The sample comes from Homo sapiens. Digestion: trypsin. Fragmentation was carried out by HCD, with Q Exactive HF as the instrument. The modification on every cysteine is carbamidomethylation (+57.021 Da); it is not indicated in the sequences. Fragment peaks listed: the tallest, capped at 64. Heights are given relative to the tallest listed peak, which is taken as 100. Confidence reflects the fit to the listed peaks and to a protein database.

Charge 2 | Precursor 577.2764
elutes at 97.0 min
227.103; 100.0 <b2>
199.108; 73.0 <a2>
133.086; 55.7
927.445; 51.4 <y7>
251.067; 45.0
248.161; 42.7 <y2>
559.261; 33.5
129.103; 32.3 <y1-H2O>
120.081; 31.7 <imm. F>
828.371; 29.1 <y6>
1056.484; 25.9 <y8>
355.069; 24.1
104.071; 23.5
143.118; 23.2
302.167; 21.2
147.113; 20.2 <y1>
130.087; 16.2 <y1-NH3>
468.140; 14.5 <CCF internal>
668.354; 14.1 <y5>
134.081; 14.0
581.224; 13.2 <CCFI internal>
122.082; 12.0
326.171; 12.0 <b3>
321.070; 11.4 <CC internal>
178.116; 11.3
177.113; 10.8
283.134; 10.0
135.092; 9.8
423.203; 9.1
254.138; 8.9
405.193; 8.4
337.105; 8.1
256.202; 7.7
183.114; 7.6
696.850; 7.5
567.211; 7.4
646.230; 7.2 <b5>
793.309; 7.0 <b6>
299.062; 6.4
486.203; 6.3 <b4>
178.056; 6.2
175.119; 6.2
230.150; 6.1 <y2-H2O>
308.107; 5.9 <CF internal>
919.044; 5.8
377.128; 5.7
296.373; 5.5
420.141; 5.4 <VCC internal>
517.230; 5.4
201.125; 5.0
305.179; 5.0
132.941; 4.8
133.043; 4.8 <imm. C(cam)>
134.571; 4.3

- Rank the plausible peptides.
  - PEVCCFITK (90%)